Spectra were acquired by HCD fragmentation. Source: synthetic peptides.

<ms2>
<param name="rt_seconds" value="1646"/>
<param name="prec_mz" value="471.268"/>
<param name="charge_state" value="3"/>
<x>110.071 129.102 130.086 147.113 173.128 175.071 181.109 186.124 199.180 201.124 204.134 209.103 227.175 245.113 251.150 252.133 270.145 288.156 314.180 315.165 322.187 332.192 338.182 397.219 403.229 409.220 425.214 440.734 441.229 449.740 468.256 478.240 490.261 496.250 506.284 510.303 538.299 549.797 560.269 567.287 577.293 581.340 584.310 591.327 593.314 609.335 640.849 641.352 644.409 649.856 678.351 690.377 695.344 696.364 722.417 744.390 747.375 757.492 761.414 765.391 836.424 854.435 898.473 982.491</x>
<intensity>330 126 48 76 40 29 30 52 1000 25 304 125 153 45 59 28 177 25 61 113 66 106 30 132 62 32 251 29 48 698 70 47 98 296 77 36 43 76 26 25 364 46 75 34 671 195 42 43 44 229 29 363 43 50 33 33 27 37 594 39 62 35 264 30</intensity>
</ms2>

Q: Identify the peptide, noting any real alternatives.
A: IISSIHAISSAQGK
ID confidence: 99%

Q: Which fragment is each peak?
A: H immonium at 110.071 | y1-H2O at 129.102 | y1-NH3 at 130.086 | y1 at 147.113 | int IS-CO at 173.128 | int SS at 175.071 | int HA-CO at 181.109 | y2-H2O at 186.124 | a2 at 199.180 | int IS at 201.124 | y2 at 204.134 | int HA at 209.103 | b2 at 227.175 | int IH at 251.150 | int ISS-H2O at 270.145 | int ISS at 288.156 | y3-H2O at 314.180 | y3-NH3 at 315.165 | int IHA at 322.187 | y3 at 332.192 | int SIH at 338.182 | y4 at 403.229 | int SIHA at 409.220 | int SSIH at 425.214 | y9-H2O++ at 440.734 | y9-NH3++ at 441.229 | y9++ at 449.740 | y5 at 490.261 | y10++ at 506.284 | y11++ at 549.797 | y6-NH3 at 560.269 | y6 at 577.293 | y12-H2O++ at 584.310 | y12++ at 593.314 | y13-H2O++ at 640.849 | y13-H2O++ isotope at 641.352 | y13++ at 649.856 | y7 at 690.377 | b7 at 722.417 | y8-NH3 at 744.390 | y8 at 761.414 | y9 at 898.473